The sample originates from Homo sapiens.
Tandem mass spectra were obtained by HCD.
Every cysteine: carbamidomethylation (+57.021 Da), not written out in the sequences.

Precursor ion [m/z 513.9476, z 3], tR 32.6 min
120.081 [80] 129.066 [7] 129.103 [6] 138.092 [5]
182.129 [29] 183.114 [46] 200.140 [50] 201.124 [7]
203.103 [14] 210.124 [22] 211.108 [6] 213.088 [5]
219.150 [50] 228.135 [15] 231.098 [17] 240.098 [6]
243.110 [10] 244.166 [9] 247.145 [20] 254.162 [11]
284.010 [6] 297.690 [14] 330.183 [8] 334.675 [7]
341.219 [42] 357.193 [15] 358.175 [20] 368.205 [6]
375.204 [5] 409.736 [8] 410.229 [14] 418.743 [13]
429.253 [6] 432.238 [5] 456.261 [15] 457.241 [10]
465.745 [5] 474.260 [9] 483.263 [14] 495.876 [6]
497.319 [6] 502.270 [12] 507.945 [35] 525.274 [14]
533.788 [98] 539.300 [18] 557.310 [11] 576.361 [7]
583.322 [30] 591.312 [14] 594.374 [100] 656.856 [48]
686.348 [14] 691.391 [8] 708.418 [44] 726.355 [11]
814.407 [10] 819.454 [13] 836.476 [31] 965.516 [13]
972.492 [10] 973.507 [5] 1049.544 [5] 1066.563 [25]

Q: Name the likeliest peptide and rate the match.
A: QVFVTEQNPRPPK - very high

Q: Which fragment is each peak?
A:
594.37,y5
533.79,y9++
120.08,Imm-F
219.15,int(VF-CO)
200.14,a2
656.86,y11++
183.11,int(VT-H2O)
708.42,y6
341.22,y3
507.95,precursor-H2O+++
836.48,y7
583.32,y10++
1066.56,y9
210.12,b2-H2O
247.15,int(VF)
358.18,b3-NH3
231.10,int(TE)
456.26,b4-H2O
357.19,b3-H2O
228.14,b2
525.27,y9-NH3++
410.23,y7-NH3++
483.26,y8++
297.69,y5++
203.10,int(TE-CO)
591.31,b10-H2O++
686.35,b6-H2O
819.45,y7-NH3
418.74,y7++
965.52,y8
254.16,int(PR)
557.31,b5-H2O
243.11,int(QN)
457.24,b4-NH3
814.41,b7-H2O
474.26,y8-H2O++
244.17,y2
691.39,y6-NH3
201.12,int(VT)
211.11,b2-NH3
368.21,int(NPR)
129.10,y1-H2O
497.32,y4
375.20,b3
1049.54,y9-NH3
213.09,int(TE-H2O)

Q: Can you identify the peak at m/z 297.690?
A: The identity of the m/z 297.690 peak is y5++: the last 5 residues (PRPPK), charge 2+.

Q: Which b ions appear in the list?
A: b2 and b3.

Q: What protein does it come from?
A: Signal-regulatory protein delta (SIRPD, Q9H106), residues 136 to 148.